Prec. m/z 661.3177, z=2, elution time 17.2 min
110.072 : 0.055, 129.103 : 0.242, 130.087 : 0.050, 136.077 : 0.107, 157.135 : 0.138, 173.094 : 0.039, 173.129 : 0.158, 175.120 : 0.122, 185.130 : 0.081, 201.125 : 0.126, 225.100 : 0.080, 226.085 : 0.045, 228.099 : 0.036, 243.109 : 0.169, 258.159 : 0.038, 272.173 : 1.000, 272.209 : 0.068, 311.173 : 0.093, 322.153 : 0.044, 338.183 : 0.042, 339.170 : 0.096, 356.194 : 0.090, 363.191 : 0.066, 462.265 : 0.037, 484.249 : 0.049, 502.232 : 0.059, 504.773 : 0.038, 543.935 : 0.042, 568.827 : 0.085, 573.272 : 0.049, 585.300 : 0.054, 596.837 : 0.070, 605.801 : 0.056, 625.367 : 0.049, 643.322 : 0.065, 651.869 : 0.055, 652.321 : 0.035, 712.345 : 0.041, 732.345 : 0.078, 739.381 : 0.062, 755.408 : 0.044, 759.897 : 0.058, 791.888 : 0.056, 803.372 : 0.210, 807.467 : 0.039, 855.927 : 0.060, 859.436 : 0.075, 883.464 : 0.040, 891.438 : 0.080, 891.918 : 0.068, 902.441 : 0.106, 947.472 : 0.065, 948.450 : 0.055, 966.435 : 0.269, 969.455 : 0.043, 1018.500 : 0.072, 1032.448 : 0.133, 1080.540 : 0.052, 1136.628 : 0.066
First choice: QNIYAM[Oxidation]TPDPR
Confidence in the match: 99%
Modifications: oxidation on M6 | Error: +5.8 ppm | Bonds covered: 8 of 10 | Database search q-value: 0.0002 | Protein match: Pyruvate kinase (pyk, A0A4V0YR92) | Measured neutral mass: 1320.621 Da | Stretches of unproven order: Q1-N2, P8-D9
Fragment assignments:
110.072 : 0.055 none, 129.103 : 0.242 none, 130.087 : 0.050 none, 136.077 : 0.107 Y immonium, 157.135 : 0.138 none, 173.094 : 0.039 none, 173.129 : 0.158 none, 175.120 : 0.122 y1, 185.130 : 0.081 none, 201.125 : 0.126 none, 225.100 : 0.080 b2-H2O, 226.085 : 0.045 b2-NH3, 228.099 : 0.036 none, 243.109 : 0.169 b2, 258.159 : 0.038 none, 272.173 : 1.000 y2, 272.209 : 0.068 none, 311.173 : 0.093 none, 322.153 : 0.044 none, 338.183 : 0.042 b3-H2O, 339.170 : 0.096 b3-NH3, 356.194 : 0.090 b3, 363.191 : 0.066 none, 462.265 : 0.037 none, 484.249 : 0.049 y4, 502.232 : 0.059 b4-NH3, 504.773 : 0.038 none, 543.935 : 0.042 none, 568.827 : 0.085 none, 573.272 : 0.049 b5-NH3, 585.300 : 0.054 y5, 596.837 : 0.070 none, 605.801 : 0.056 none, 625.367 : 0.049 none, 643.322 : 0.065 none, 651.869 : 0.055 none, 652.321 : 0.035 none, 712.345 : 0.041 none, 732.345 : 0.078 y6, 739.381 : 0.062 none, 755.408 : 0.044 none, 759.897 : 0.058 none, 791.888 : 0.056 none, 803.372 : 0.210 y7, 807.467 : 0.039 none, 855.927 : 0.060 none, 859.436 : 0.075 none, 883.464 : 0.040 none, 891.438 : 0.080 none, 891.918 : 0.068 none, 902.441 : 0.106 y8-CH4SO, 947.472 : 0.065 none, 948.450 : 0.055 none, 966.435 : 0.269 y8, 969.455 : 0.043 none, 1018.500 : 0.072 none, 1032.448 : 0.133 b9-H2O, 1080.540 : 0.052 none, 1136.628 : 0.066 none

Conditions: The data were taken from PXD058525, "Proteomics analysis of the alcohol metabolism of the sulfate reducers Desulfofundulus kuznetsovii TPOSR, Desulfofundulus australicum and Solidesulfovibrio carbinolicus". The sample: material: cells; genotype: wild type; treatment: electron donor: methanol; dose: 20 mM; medium: sulfate basal medium with cobalt and vitamin B12; time: mid-exponential phase. Proteins were proteolysed with trypsin. Tandem mass spectra were obtained on Orbitrap Exploris 480 by means of HCD fragmentation.